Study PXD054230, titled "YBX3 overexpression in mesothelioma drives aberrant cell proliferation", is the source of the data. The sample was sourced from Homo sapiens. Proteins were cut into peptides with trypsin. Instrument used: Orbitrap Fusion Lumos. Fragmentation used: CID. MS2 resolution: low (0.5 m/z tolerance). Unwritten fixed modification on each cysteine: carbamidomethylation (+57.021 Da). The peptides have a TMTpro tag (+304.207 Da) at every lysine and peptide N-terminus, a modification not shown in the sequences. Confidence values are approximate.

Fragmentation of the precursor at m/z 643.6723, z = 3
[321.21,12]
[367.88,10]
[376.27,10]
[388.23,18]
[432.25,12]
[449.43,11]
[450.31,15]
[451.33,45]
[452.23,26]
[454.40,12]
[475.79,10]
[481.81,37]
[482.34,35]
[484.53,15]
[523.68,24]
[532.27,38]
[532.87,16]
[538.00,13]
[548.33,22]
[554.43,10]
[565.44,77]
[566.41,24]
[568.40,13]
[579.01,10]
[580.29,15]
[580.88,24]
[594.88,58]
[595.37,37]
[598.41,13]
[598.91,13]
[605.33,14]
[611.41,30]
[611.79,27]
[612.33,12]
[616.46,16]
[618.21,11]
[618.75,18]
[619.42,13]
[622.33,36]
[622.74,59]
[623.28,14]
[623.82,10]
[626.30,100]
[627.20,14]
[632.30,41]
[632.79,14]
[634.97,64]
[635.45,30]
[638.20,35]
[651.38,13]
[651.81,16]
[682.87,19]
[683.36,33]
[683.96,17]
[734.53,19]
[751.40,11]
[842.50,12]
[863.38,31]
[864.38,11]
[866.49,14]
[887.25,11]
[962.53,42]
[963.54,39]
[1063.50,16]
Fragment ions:
y1 451.33
y2 565.44
y4 751.40
y4(2+) 376.27
y5 866.49
y6(2+) 484.53
y8(2+) 598.41
b3 635.45
b5 863.38
b6 962.53
b6(2+) 481.81
b7 1063.50
b7(2+) 532.27
b10(2+) 682.87
y2-NH3 548.33
y2 isotope 566.41
b5 isotope 864.38
Matches:
1. TDNVEVTDGENK - high, 99%
PTMs: only the fixed ones; Molecular formula: C68[13C]14H135N17[15N]4O31; Calculated monoisotopic mass: 1927.9984 Da; Matched intensity: 30%; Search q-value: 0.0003; Protein: PHD finger protein 3 (PHF3, Q92576); Organism: Homo sapiens; Observed mass: 1927.995 Da; Order taken from the database: T1-N3, G9-E10